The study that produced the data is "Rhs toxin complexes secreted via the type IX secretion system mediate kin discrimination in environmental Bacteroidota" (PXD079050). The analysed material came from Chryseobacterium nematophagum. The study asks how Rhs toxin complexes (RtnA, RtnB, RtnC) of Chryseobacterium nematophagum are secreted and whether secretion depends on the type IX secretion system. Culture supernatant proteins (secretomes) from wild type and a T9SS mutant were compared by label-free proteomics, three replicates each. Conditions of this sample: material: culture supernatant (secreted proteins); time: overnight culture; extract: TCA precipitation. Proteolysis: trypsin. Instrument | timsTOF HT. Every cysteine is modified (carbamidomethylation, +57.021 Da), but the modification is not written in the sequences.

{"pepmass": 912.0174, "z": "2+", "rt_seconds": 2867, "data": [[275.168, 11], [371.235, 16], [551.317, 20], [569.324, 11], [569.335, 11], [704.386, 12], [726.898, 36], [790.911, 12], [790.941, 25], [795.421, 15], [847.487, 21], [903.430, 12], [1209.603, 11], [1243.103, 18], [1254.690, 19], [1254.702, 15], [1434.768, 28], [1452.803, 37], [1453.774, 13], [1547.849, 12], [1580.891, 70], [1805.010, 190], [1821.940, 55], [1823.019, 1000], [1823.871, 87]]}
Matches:
#1 ELKPTPEGDLEILLQK (0.90)
Elemental formula: C82H139N19O27 | Share of listed intensity explained: 75% | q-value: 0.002 | Taxon: Bos taurus
Identified fragments:
275.168,y2
1254.690,y11
1452.803,y13
726.898,y13++
1580.891,y14
790.941,y14++
847.487,y15++
371.235,b3
569.335,b5
795.421,b7
1209.603,b11
1434.768,y13-H2O
551.317,b5-H2O
1823.019,parent